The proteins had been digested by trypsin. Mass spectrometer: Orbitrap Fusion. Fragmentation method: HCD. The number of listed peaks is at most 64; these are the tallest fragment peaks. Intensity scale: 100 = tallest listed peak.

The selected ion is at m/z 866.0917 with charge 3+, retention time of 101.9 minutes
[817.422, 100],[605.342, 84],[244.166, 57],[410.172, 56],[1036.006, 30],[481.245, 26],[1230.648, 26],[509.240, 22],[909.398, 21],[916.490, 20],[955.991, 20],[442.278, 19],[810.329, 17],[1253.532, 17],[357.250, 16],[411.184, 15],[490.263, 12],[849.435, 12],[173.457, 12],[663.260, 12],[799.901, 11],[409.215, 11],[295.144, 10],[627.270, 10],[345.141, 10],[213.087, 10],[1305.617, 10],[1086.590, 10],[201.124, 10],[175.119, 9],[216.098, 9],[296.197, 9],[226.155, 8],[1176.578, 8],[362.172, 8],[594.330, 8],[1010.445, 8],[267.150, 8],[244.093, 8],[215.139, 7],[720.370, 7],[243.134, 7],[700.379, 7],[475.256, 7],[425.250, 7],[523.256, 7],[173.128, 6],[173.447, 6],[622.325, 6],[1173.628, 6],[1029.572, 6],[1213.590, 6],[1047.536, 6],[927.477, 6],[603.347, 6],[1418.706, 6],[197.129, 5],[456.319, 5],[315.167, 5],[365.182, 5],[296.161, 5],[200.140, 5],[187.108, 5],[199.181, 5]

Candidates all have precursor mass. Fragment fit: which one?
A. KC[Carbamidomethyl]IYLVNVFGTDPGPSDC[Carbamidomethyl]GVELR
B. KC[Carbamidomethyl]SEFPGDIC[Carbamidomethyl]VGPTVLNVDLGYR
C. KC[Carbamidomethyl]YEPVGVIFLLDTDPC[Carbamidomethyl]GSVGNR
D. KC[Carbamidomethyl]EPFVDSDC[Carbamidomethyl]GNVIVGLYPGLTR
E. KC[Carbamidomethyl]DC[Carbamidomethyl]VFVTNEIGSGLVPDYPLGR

(E)

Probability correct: 99%
Peak identities: 175.119 is y(1); 442.278 is y(4); 605.342 is y(5); 720.370 is y(6); 817.422 is y(7); 409.215 is y(7)(2+); 916.490 is y(8); 1029.572 is y(9); 1086.590 is y(10); 1173.628 is y(11); 1230.648 is y(12); 663.260 is b(5); 810.329 is b(6); 909.398 is b(7); 1010.445 is b(8); 1253.532 is b(10); 627.270 is b(10)(2+); 425.250 is y(4)-NH3; 173.128 is internal VT-CO; 197.129 is internal VP; 201.124 is internal VT; 213.087 is internal PD; 215.139 is internal EI-CO; 216.098 is internal TN; 243.134 is internal EI; 244.093 is internal NE; 315.167 is internal VTN; 345.141 is internal TNE